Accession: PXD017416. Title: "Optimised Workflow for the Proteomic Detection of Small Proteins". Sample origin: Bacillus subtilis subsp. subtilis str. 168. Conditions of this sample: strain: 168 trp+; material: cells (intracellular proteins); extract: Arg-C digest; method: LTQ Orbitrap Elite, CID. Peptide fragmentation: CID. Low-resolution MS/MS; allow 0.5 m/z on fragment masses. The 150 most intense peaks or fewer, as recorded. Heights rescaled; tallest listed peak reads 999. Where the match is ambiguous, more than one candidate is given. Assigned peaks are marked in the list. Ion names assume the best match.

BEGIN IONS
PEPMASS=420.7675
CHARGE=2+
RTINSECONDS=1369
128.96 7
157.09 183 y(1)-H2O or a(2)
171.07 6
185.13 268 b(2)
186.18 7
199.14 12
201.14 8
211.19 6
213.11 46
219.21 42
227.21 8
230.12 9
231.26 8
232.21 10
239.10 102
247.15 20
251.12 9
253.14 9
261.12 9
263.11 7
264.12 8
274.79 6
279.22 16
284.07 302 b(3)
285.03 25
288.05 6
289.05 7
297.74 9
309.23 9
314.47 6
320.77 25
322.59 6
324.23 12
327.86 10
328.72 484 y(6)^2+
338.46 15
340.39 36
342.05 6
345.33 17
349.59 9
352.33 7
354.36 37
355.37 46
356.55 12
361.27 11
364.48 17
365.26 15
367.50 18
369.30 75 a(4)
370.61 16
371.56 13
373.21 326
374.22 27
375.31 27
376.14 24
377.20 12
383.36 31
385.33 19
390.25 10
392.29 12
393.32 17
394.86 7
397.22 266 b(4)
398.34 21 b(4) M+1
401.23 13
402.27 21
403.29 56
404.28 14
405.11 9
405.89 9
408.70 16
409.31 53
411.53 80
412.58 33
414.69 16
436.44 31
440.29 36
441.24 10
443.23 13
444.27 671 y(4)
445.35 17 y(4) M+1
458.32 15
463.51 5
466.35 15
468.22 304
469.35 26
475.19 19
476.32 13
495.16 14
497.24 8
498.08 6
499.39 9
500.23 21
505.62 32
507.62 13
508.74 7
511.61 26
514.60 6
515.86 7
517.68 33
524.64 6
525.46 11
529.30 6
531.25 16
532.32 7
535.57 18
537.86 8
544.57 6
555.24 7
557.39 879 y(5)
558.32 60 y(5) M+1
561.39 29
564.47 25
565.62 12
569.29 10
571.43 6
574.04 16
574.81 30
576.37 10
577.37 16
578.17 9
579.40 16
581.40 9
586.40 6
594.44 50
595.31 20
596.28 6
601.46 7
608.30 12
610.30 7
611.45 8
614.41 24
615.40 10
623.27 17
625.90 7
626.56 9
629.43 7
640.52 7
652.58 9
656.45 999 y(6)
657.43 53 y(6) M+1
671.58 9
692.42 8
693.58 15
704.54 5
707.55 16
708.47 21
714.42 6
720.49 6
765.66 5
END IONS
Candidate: LAVLPTAR
How sure: 95%
PTMs: none
Monoisotopic mass: 839.5229 Da
Precursor mass error: -2.9 ppm
Bonds covered: 3 of 7
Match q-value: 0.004
From protein: Uncharacterized protein YlyA (ylyA, Q45478)
Position in protein: 85-92
Observed mass: 839.520 Da